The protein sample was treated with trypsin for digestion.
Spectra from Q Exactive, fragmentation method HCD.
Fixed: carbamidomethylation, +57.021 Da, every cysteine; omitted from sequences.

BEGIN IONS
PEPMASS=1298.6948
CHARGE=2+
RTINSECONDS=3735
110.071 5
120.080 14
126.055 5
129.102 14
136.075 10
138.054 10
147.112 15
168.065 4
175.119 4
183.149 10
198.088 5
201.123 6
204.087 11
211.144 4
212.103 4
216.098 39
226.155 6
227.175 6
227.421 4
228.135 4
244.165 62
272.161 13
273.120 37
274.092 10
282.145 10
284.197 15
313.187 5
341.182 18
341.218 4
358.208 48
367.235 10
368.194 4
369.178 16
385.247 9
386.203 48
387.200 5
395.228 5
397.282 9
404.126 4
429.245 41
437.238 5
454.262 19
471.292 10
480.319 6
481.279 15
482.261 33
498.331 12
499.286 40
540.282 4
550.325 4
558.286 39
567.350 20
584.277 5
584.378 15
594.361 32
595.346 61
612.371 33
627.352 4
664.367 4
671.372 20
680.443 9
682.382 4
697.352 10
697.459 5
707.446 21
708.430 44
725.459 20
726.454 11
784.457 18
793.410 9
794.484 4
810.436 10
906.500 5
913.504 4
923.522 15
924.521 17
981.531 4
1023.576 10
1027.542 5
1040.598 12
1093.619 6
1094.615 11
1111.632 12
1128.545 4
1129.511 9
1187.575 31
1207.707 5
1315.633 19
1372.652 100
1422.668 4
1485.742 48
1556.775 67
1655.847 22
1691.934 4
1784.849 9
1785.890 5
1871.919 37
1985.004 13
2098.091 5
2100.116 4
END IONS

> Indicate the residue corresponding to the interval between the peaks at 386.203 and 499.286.
The observed gap, 113.083, agrees with the residue mass of leucine or isoleucine (L/I), 113.084.

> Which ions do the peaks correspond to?
y(1) +K: 147.112
y(2) +P: 244.165
y(3) +N: 358.208
y(4) +A: 429.245
y(5) +E: 558.286
y(6) +L: 671.372
y(7) +L: 784.457
y(8) +E: 913.504
y(9) +N: 1027.542
y(10) +C: 1187.575
y(11) +Q: 1315.633
y(12) +G: 1372.652
y(13) +L: 1485.742
y(14) +A: 1556.775
y(15) +V: 1655.847
y(17) +SE: 1871.919
y(18) +L: 1985.004
y(19) +L: 2098.091
b(2) +NT: 216.098
b(3) +G: 273.120
b(4) +L: 386.203
b(5) +L: 499.286
b(6) +L: 612.371
b(7) +L: 725.459
b(10) +SEV: 1040.598
b(11) +A: 1111.632
y(1)-H2O: 129.102
y(2)-H2O: 226.155
y(3)-NH3: 341.182
y(5)-H2O: 540.282
b(2)-H2O: 198.088
b(4)-H2O: 368.194
b(4)-NH3: 369.178
b(5)-H2O: 481.279
b(5)-NH3: 482.261
b(6)-H2O: 594.361
b(6)-NH3: 595.346
b(7)-H2O: 707.446
b(7)-NH3: 708.430
b(8)-H2O: 794.484
b(9)-H2O: 923.522
b(10)-NH3: 1023.576
b(11)-H2O: 1093.619
b(11)-NH3: 1094.615
a(5): 471.292
a(6): 584.378
a(7): 697.459
int LS: 201.123
int NP: 212.103
int LL: 227.175
int TGL: 272.161
int GLL: 284.197
int VALG: 341.218
int TGLL: 385.247
int GLLL: 397.282
int CNE: 404.126
b(9)-H2O M+1: 924.521

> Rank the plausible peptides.
1) NTGLLLLSEVALGQCNELLEANPK - 90%

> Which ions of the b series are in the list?
b2, b3, b4, b5, b6, b7, b10 and b11.

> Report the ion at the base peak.
m/z 1372.652 represents y(12), namely the last 12 residues (GQCNELLEANPK), charge 1+.

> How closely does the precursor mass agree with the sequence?
Theory gives m/z 1298.6862; the error is then +6.6 ppm.

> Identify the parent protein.
Poly [ADP-ribose] polymerase 2 (PARP2, Q9UGN5), residues 481 to 504.